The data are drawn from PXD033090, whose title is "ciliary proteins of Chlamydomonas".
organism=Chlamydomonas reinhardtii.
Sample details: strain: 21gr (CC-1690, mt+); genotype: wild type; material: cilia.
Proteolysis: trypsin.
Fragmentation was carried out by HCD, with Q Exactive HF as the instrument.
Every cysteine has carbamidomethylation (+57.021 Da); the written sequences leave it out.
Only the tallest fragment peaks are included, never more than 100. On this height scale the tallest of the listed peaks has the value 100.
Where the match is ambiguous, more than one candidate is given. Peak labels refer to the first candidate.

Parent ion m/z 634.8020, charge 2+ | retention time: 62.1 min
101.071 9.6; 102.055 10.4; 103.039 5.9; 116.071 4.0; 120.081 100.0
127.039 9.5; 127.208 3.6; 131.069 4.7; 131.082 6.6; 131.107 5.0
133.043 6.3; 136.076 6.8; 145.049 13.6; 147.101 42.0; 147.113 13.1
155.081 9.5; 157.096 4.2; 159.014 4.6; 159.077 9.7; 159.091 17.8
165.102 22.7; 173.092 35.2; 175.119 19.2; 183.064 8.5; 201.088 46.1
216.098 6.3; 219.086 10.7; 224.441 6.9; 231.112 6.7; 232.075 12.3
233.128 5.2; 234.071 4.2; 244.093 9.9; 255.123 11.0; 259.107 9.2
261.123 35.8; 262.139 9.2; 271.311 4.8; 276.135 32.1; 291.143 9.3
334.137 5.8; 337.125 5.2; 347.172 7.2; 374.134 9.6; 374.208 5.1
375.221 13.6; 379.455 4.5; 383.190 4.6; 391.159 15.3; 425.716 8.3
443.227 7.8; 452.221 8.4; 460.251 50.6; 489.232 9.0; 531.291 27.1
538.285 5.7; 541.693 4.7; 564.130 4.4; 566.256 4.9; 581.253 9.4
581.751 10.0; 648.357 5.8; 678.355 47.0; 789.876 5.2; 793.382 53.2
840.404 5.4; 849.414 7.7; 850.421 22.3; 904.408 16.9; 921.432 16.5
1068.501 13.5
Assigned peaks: y1 +R 175.119, y4 +PTS 460.251, y5 +A 531.291, y6 +F 678.355, y7 +D 793.382, y8 +Q 921.432, y9 +F 1068.501, b2 +AE 201.088, y4-NH3 443.227, y8-NH3 904.408, y8-H2O^2 452.221, a2 173.092, int. QD-CO 216.098, int. QD 244.093, int. FQ 276.135, int. DFA 334.137, int. FQD 391.159, imm Q 101.071, imm E 102.055, imm F 120.081
Peptide candidates:
1. AEFQDFAPTSR [99%]
Modifications: none
Elemental formula: C56H81N15O19
Calculated monoisotopic mass: 1267.5833 Da
Mass error: +4.8 ppm
Bond coverage: 7 of 10
Source protein: Uncharacterized protein (CHLRE_01g040400v5, A8HMI0)
Protein's organism: Chlamydomonas reinhardtii
Neutral mass: 1267.589 Da